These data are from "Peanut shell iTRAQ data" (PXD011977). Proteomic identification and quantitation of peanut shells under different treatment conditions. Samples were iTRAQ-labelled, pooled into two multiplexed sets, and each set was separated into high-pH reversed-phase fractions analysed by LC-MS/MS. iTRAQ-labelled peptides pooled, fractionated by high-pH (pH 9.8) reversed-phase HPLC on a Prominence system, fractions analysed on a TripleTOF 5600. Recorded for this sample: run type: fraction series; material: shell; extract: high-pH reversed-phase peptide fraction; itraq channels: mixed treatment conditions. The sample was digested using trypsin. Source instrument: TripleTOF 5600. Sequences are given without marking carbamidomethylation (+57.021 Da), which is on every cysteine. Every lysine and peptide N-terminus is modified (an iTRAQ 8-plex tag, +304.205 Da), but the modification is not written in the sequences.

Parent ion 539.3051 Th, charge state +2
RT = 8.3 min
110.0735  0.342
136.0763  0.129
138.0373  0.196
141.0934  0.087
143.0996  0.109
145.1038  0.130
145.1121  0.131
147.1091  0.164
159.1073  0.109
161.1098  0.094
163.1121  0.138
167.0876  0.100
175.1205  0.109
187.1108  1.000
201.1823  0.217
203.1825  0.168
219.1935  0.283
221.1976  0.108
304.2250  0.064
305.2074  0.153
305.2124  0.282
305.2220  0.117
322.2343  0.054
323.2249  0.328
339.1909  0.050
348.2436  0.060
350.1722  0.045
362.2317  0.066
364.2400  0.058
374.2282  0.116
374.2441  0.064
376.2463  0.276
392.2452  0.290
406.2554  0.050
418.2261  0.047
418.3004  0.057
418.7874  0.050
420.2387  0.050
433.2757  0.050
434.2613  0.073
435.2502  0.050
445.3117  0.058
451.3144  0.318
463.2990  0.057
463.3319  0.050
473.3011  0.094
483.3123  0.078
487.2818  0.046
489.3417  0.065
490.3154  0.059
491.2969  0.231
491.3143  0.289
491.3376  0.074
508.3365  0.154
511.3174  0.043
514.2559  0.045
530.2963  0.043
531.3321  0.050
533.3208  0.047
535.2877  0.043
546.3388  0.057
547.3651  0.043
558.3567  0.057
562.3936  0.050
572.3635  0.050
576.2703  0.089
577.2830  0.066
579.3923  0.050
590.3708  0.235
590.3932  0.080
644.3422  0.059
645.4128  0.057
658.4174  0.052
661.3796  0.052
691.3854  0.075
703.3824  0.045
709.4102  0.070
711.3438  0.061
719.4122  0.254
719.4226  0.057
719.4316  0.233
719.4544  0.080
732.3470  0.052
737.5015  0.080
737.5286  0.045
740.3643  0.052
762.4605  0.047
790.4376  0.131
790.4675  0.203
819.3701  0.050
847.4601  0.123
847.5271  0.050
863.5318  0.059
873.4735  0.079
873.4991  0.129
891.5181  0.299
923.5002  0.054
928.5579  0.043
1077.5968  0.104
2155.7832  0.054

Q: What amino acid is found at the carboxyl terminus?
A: Alanine [A].

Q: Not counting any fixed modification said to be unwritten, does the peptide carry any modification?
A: No modification to report.

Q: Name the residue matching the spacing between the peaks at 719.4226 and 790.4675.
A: The gap is 71.0449, which matches alanine (A), residue mass 71.0371.

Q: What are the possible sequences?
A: SVVEATPA
Confidence: 0.99
Could also be: none found

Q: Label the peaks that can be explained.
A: y2 187.1108; whole tag 305.2124; b1 392.2452; b2-H2O 473.3011; b2 491.3143; precursor-H2O 2+ 530.2963; a3 562.3936; b3-H2O 572.3635; b3 590.3708; b4 719.4226; b5 790.4675; b6-H2O 873.4991; b6 891.5181

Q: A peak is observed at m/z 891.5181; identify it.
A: The ion observed at m/z 891.5181 is b6. It represents the first 6 residues (SVVEAT), charge 1+.

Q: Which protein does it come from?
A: Large ribosomal subunit protein uL22c (Ahy_B06g080147, A0A444YH59), residues 210 to 217 (shared; other genes: 1).